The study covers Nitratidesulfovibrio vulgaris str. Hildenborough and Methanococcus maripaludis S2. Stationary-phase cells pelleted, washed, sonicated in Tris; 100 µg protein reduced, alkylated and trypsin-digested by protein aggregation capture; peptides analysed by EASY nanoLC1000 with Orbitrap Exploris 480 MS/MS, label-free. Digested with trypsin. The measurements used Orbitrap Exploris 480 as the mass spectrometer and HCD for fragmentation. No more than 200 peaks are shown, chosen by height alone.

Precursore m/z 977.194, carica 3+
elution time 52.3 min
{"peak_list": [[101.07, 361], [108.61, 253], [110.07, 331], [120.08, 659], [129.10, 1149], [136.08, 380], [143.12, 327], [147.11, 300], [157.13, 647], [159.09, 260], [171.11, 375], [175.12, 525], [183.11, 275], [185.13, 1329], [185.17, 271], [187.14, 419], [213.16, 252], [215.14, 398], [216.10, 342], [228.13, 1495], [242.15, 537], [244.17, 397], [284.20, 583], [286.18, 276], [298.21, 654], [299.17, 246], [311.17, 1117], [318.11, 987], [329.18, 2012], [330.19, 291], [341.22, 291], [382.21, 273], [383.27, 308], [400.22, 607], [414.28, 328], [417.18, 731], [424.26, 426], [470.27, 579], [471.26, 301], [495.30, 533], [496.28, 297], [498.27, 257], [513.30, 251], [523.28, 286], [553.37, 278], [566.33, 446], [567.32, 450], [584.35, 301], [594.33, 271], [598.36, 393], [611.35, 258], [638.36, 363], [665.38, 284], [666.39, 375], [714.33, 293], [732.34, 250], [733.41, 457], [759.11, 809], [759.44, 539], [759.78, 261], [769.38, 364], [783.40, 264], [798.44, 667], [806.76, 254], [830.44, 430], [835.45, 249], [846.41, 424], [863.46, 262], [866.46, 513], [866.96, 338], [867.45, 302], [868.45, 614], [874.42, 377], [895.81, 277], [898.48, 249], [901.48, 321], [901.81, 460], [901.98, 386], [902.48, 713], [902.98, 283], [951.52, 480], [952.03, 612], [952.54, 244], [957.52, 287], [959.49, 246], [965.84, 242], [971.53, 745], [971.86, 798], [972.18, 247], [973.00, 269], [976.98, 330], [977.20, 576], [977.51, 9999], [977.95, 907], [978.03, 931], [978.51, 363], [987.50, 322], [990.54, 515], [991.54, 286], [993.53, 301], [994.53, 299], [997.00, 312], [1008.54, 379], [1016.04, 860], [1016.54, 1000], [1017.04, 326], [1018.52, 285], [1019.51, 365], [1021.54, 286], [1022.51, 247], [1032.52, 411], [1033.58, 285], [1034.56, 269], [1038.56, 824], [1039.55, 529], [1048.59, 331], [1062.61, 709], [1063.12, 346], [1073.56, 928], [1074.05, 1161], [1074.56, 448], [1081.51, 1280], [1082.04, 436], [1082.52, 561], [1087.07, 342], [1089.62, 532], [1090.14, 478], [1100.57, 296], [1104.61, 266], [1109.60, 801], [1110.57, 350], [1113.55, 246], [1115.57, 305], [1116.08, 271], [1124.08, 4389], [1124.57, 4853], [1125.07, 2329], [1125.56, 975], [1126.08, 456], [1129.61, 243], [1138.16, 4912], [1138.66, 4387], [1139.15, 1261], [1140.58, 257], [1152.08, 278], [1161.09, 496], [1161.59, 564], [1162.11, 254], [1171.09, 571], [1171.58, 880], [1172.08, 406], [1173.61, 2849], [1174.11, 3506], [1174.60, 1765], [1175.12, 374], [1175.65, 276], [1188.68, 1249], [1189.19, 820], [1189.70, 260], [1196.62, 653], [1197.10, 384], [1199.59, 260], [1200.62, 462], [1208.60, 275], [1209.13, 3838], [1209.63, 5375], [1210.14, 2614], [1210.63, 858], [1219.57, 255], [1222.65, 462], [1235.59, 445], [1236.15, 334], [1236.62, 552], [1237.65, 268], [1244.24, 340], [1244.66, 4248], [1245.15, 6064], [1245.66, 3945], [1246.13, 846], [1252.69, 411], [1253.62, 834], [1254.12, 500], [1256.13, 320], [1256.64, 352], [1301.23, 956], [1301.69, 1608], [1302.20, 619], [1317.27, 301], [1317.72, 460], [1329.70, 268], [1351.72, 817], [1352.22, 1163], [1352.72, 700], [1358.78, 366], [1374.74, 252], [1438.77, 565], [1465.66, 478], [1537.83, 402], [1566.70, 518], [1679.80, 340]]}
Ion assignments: 110.07 H immonium, 120.08 F immonium, 143.12 internal-AV-CO, 157.13 internal-LA-CO, 171.11 internal-AV, 175.12 y1+, 185.13 internal-LA, 187.14 internal-TL-CO, 215.14 internal-TL, 216.10 internal-NT, 228.13 b2+, 242.15 internal-AAV, 286.18 internal-TLA, 311.17 b3-H2O+, 329.18 b3+, 330.19 b3+ 13C, 400.22 internal-NTLA, 424.26 b4-H2O+, 495.30 b5-H2O+, 496.28 b5-NH3+, 513.30 b5+, 566.33 b6-H2O+, 567.32 b6-NH3+, 584.35 b6+, 666.39 b7-NH3+, 733.41 y13++, 835.45 y8-NH3+, 866.46 y15++, 866.96 y15++ 13C, 901.48 y25+++, 901.81 y25+++ 13C, 951.52 y17++, 952.03 y17++ 13C, 1016.04 y18++, 1016.54 y18++ 13C, 1017.04 y18++ 13C2, 1048.59 y10+, 1073.56 y19++, 1109.60 b11-H2O+, 1110.57 b11-NH3+, 1115.57 y20-NH3++, 1124.08 y20++, 1124.57 y20++ 13C, 1125.07 y20++ 13C2, 1125.56 y20++ 13C3, 1173.61 y21++, 1174.11 y21++ 13C, 1174.60 y21++ 13C2, 1196.62 b22-NH3++, 1200.62 y22-NH3++, 1209.13 y22++, 1209.63 y22++ 13C, 1210.14 y22++ 13C2, 1210.63 y22++ 13C3, 1236.15 y23-NH3++, 1244.66 y23++, 1245.15 y23++ 13C, 1245.66 y23++ 13C2, 1351.72 y25++, 1352.22 y25++ 13C, 1352.72 y25++ 13C2
Peptide: LNTLAAVTDEVAHEFRNPVFALAGFAR (confident, 99%)
Mods: none
Chemical formula: C133H205N37O38
Calculated mass: 2928.5246 Da
Neutral mass: 2928.560 Da
Likely co-fragmented peptide: DMAVVSEIAGIVTYAGETK [z=2] - 147.11 y1+, 318.11 b3+, 417.18 b4+, 769.38 y7+, 868.45 y8+, 1038.56 y10+, 1537.83 y15+